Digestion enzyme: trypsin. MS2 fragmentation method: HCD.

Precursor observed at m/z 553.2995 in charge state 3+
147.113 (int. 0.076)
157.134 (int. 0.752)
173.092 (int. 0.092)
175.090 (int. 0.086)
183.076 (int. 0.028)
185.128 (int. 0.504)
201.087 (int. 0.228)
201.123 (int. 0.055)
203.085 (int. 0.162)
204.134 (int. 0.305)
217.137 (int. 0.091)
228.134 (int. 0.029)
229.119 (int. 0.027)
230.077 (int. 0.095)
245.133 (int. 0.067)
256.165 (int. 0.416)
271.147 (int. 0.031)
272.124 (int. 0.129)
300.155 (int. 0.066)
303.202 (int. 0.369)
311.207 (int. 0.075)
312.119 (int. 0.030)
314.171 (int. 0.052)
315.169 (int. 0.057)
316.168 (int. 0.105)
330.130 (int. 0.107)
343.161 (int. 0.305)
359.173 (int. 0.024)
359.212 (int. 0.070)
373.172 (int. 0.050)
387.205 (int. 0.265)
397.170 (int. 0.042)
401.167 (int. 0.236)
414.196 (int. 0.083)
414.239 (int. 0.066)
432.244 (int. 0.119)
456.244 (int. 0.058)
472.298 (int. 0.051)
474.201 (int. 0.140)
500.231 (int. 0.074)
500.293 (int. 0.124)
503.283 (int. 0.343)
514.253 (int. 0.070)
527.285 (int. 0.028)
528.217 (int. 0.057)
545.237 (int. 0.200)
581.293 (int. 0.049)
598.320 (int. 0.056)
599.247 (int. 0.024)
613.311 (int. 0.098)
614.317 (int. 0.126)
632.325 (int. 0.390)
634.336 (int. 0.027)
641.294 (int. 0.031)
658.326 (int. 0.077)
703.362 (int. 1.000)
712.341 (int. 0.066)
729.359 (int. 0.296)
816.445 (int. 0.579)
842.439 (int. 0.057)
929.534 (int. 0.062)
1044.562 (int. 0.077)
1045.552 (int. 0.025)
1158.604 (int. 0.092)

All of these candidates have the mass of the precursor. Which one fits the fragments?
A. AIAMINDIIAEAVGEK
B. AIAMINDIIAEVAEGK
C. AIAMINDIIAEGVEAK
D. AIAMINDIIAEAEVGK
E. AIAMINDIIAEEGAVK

The answer is AIAMINDIIAEAEVGK, option D. Matched b and y ion counts: 15 for A, 15 for B, 14 for C, 17 for D and 14 for E.

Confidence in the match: very high, 99%
Annotated peaks: y1 at 147.113; y2 at 204.134; y3 at 303.202; y4 at 432.244; y5 at 503.283; y6 at 632.325; y7 at 703.362; y8 at 816.445; y9 at 929.534; y10 at 1044.562; y11 at 1158.604; b2 at 185.128; b3 at 256.165; b4 at 387.205; b5 at 500.293; b7 at 729.359; b8 at 842.439; y4-H2O at 414.239; y6-H2O at 614.317; a2 at 157.134; a4 at 359.212; a5 at 472.298; internal AE-CO at 173.092; internal AM-CO at 175.090; internal AE-H2O at 183.076; internal AE at 201.087; internal DI-CO at 201.123; internal AM at 203.085; internal MI-CO at 217.137; internal IN at 228.134; internal DI at 229.119; internal ND at 230.077; internal MI at 245.133; internal AEA at 272.124; internal AEV at 300.155; internal EAE-H2O at 312.119; internal IAE at 314.171; internal IAM at 316.168; internal EAE at 330.130; internal IND at 343.161; internal MIN at 359.173; internal AEAE at 401.167; internal INDI at 456.244; internal MIND at 474.201